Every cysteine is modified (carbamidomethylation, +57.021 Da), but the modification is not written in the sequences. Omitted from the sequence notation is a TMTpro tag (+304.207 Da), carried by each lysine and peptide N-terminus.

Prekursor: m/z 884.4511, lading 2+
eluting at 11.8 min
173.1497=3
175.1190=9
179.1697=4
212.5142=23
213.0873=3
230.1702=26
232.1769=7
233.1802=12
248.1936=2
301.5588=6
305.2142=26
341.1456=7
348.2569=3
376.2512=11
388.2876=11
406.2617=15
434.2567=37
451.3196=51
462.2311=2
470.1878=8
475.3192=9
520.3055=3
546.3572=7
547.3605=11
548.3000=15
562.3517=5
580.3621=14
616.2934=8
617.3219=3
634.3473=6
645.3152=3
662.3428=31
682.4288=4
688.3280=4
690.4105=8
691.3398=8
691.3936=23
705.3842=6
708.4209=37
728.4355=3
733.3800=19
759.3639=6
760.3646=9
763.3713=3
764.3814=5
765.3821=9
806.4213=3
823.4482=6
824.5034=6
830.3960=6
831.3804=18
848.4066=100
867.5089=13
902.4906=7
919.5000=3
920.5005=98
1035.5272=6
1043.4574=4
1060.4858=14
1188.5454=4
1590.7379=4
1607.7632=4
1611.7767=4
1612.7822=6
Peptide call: ENNADPDQEK
Reliability: 0.99
Elemental formula: C61[13C]14H120N16[15N]4O28
Monoisotopic mass: 1766.8932 Da
Error: -3.1 ppm
Explained intensity: 70%
Bond coverage: 9 of 9
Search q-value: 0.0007
Residues whose order the peaks leave open: none
Peak labels:
173.1497=3 [none]
175.1190=9 [none]
179.1697=4 [none]
212.5142=23 [none]
213.0873=3 [DP internal]
230.1702=26 [none]
232.1769=7 [none]
233.1802=12 [none]
248.1936=2 [none]
301.5588=6 [none]
305.2142=26 [intact tag]
341.1456=7 [PDQ internal]
348.2569=3 [none]
376.2512=11 [none]
388.2876=11 [none]
406.2617=15 [a1]
434.2567=37 [b1]
451.3196=51 [y1]
462.2311=2 [none]
470.1878=8 [PDQE internal]
475.3192=9 [none]
520.3055=3 [a2]
546.3572=7 [none]
547.3605=11 [none]
548.3000=15 [b2]
562.3517=5 [y2-H2O]
580.3621=14 [y2]
616.2934=8 [none]
617.3219=3 [none]
634.3473=6 [a3]
645.3152=3 [b3-NH3]
662.3428=31 [b3]
682.4288=4 [none]
688.3280=4 [none]
690.4105=8 [y3-H2O]
691.3398=8 [none]
691.3936=23 [y3-NH3]
705.3842=6 [a4]
708.4209=37 [y3]
728.4355=3 [none]
733.3800=19 [b4]
759.3639=6 [none]
760.3646=9 [none]
763.3713=3 [none]
764.3814=5 [none]
765.3821=9 [none]
806.4213=3 [y4-NH3]
823.4482=6 [y4]
824.5034=6 [none]
830.3960=6 [b5-H2O]
831.3804=18 [b5-NH3]
848.4066=100 [b5]
867.5089=13 [none]
902.4906=7 [y5-H2O]
919.5000=3 [none]
920.5005=98 [y5]
1035.5272=6 [y6]
1043.4574=4 [b7-NH3]
1060.4858=14 [b7]
1188.5454=4 [b8]
1590.7379=4 [none]
1607.7632=4 [none]
1611.7767=4 [none]
1612.7822=6 [none]

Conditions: The sample was sourced from Rattus norvegicus. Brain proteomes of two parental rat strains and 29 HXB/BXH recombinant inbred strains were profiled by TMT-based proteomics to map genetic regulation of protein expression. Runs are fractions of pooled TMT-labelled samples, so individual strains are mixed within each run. Experimental condition: material: whole brain. Proteolysis was carried out with trypsin. Acquisition details: instrument Orbitrap Fusion, fragmentation HCD.